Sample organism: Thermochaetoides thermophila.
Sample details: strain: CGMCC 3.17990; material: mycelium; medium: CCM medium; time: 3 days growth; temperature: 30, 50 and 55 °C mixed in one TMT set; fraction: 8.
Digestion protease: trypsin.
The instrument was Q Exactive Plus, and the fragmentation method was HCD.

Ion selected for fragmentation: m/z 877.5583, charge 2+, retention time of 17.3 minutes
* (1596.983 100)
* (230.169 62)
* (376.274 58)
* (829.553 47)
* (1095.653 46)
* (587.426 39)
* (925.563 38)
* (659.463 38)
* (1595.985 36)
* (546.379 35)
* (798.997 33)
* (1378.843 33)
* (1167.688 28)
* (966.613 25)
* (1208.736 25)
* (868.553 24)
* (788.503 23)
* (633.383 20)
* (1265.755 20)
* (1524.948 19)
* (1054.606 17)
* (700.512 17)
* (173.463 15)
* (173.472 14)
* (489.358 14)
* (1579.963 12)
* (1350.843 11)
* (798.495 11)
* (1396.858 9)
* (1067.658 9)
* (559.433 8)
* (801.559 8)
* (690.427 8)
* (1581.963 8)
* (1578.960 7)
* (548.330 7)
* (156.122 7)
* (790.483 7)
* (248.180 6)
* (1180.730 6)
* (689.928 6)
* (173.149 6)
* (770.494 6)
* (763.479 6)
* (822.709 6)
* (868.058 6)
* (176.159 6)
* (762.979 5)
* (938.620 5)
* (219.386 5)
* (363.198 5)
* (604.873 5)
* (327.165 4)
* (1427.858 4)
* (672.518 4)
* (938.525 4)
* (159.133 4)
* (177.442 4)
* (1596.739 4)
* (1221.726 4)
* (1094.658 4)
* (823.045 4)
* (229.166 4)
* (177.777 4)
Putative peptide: (+229.16)-K(+229.16)LEHELGIK(+229.16) (99%)
Modified residues: a TMT 6/10/11-plex tag on the N-terminus, a TMT 6/10/11-plex tag on K1 and a TMT 6/10/11-plex tag on K9 | Chemical formula: C72[13C]12H143N16[15N]3O20 | Calculated mass: 1753.1070 Da | Precursor error: -2.8 ppm | Intensity explained: 64% | Cleavages seen: 8 of 8 | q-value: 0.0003 | From protein: isopentenyl-diphosphate Delta-isomerase (CTHT_0033420, G0S5S2) | Taxon: Chaetomium thermophilum
Assignments:
* (1596.983 100) <unassigned>
* (230.169 62) <cleaved tag>
* (376.274 58) <y1>
* (829.553 47) <b3>
* (1095.653 46) <b5>
* (587.426 39) <b1>
* (925.563 38) <y6>
* (659.463 38) <y4>
* (1595.985 36) <unassigned>
* (546.379 35) <y3>
* (798.997 33) <unassigned>
* (1378.843 33) <b8>
* (1167.688 28) <y8>
* (966.613 25) <b4>
* (1208.736 25) <b6>
* (868.553 24) <parent-H2O++>
* (788.503 23) <y5>
* (633.383 20) <b7++>
* (1265.755 20) <b7>
* (1524.948 19) <unassigned>
* (1054.606 17) <y7>
* (700.512 17) <b2>
* (173.463 15) <unassigned>
* (173.472 14) <unassigned>
* (489.358 14) <y2>
* (1579.963 12) <unassigned>
* (1350.843 11) <a8>
* (798.495 11) <unassigned>
* (1396.858 9) <unassigned>
* (1067.658 9) <a5>
* (559.433 8) <a1>
* (801.559 8) <a3>
* (690.427 8) <b8++ M+1>
* (1581.963 8) <unassigned>
* (1578.960 7) <unassigned>
* (548.330 7) <b5++>
* (156.122 7) <unassigned>
* (790.483 7) <unassigned>
* (248.180 6) <unassigned>
* (1180.730 6) <unassigned>
* (689.928 6) <b8++>
* (173.149 6) <unassigned>
* (770.494 6) <y5-H2O>
* (763.479 6) <unassigned>
* (822.709 6) <unassigned>
* (868.058 6) <unassigned>
* (176.159 6) <unassigned>
* (762.979 5) <unassigned>
* (938.620 5) <a4>
* (219.386 5) <unassigned>
* (363.198 5) <unassigned>
* (604.873 5) <b6++>
* (327.165 4) <unassigned>
* (1427.858 4) <unassigned>
* (672.518 4) <a2>
* (938.525 4) <unassigned>
* (159.133 4) <unassigned>
* (177.442 4) <unassigned>
* (1596.739 4) <unassigned>
* (1221.726 4) <unassigned>
* (1094.658 4) <unassigned>
* (823.045 4) <unassigned>
* (229.166 4) <unassigned>
* (177.777 4) <unassigned>